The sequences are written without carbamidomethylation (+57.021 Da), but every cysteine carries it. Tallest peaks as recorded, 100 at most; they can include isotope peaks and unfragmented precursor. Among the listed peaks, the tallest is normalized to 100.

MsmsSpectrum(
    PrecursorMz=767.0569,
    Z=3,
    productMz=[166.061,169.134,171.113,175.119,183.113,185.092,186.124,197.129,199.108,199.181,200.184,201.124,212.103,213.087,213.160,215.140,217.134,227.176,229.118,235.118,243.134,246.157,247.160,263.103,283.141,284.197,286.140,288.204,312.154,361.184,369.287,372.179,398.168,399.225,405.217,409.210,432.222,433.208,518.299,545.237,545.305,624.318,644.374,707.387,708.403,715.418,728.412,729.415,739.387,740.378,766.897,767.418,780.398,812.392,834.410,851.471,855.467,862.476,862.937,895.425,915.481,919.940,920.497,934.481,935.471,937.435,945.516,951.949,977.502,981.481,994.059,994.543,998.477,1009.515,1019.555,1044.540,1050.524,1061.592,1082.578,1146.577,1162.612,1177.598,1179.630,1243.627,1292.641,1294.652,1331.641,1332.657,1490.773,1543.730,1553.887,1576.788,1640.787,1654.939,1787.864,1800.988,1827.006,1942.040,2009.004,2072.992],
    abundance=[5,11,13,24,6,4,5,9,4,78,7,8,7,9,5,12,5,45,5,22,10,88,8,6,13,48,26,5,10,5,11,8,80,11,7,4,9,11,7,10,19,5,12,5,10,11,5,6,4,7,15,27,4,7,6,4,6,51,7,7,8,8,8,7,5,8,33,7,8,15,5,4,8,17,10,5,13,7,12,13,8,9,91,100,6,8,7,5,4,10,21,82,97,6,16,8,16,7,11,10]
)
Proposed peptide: LLGIDFPGQDPHM[Oxidation]FAVIADAR (99%)
Monoisotopic mass: 2298.1467 Da | Mass error: +0.9 ppm | Explained intensity: 71% | Cleavages seen: 17 of 20 | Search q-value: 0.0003 | Species: Streptomyces rimosus | Precursor neutral mass: 2298.149 Da | Order taken from the database: G8-D10
Fragment annotation:
y1: 175.119
y2: 246.157
y3: 361.184
y4: 432.222
y5: 545.305
y6: 644.374
y7: 715.418
y8: 862.476
y9: 1009.515
y10: 1146.577
y11: 1243.627
y14: 1543.730
y15: 1640.787
y16: 1787.864
y17++: 951.949
y19: 2072.992
b2: 227.176
b3: 284.197
b17++: 934.481
y9-CH4SO: 945.516
y10-CH4SO: 1082.578
y11-CH4SO: 1179.630
y12-CH4SO: 1294.652
y15-CH4SO: 1576.788
y15-NH3++: 812.392
y19-CH4SO: 2009.004
a2: 199.181
internal-LG: 171.113
internal-DP-CO: 185.092
internal-ID-CO: 201.124
internal-DP: 213.087
internal-VI: 213.160
internal-ID: 229.118
internal-PH: 235.118
internal-DF: 263.103
internal-PGQ: 283.141
internal-GID: 286.140
internal-PGQD: 398.168
internal-LGID: 399.225
internal-GIDF: 433.208
a2 iso1: 200.184
y2 iso1: 247.160

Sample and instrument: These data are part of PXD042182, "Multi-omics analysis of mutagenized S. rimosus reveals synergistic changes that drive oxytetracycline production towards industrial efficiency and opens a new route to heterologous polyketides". This one is from Streptomyces rimosus subsp. rimosus. Conditions of this sample: material: cells. Proteolysis was carried out with trypsin. The peptides were measured on Q Exactive HF. The software merged each recognised isotope cluster into one peak at charge 1.